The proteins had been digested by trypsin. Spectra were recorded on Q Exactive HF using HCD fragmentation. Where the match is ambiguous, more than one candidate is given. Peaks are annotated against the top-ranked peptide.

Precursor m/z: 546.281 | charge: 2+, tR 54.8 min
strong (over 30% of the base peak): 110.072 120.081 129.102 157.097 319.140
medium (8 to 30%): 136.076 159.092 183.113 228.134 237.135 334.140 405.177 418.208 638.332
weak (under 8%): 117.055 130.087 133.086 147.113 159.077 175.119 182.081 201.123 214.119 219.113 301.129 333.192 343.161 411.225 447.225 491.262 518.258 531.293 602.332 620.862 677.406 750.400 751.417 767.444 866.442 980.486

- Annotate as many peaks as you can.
    182.081 y1
  319.140 y2
  418.208 y3
  531.293 y4
  602.332 y5
  157.097 b2
  228.134 b3
  343.161 b4
  301.129 y2-H2O
  129.102 a2
  219.113 FA internal
  237.135 VH internal
  334.140 ADF internal
  405.177 ADFA internal
  447.225 DFAI internal
  110.072 Imm-H
  120.081 Imm-F
  136.076 Imm-Y

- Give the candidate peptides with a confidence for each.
  * GVADFAIVHY | 99%

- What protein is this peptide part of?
  Myosin heavy chain, non-muscle (zip, Q99323), residues 659 to 668; it is shared, with other genes numbering 2.

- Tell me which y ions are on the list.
  y1, y2, y3, y4 and y5.

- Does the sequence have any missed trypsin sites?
  Missed sites: 0.

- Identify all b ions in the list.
  b2, b3 and b4.